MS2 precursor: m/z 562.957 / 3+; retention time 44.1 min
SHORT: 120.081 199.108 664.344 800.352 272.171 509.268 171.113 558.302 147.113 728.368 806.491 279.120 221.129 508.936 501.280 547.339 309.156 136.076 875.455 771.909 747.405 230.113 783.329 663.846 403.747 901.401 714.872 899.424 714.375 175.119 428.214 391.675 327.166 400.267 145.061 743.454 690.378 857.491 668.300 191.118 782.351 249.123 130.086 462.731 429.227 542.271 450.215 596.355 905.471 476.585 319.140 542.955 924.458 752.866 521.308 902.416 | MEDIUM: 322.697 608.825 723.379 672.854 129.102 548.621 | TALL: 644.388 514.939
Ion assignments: 175.119 [y1] | 272.171 [y2] | 400.267 [y3] | 547.339 [y4] | 644.388 [y5] | 322.697 [y5 2+] | 743.454 [y6] | 857.491 [y7] | 501.280 [y9 2+] | 558.302 [y10 2+] | 608.825 [y11 2+] | 672.854 [y12 2+] | 723.379 [y13 2+] | 771.909 [y14 2+] | 514.939 [y14 3+] | 145.061 [b1] | 663.846 [y12-H2O 2+] | 664.344 [y12-NH3 2+] | 714.375 [y13-H2O 2+] | 714.872 [y13-NH3 2+] | 668.300 [b6-H2O] | 171.113 [int PT-CO] | 199.108 [int PT] | 230.113 [int TQ] | 309.156 [int PTQ-H2O] | 327.166 [int PTQ] | 428.214 [int PTQT] | 120.081 [Imm-F]
Putative peptide: (carb)-TPTQTNGSNVPFKPR
Reliability: high
Molecular formula: C72H115N23O24; Bonds covered: 13 of 14; Protein's organism: Homo sapiens; Residues the ladder does not order: G7-S8

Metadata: The origin of the sample is Homo sapiens. Sample conditions: strain: U2OS; treatment: untreated; time: 0 h; extract: His10-SUMO-2 conjugate purification (denaturing). The proteins were cleaved with trypsin. Fragmented using HCD.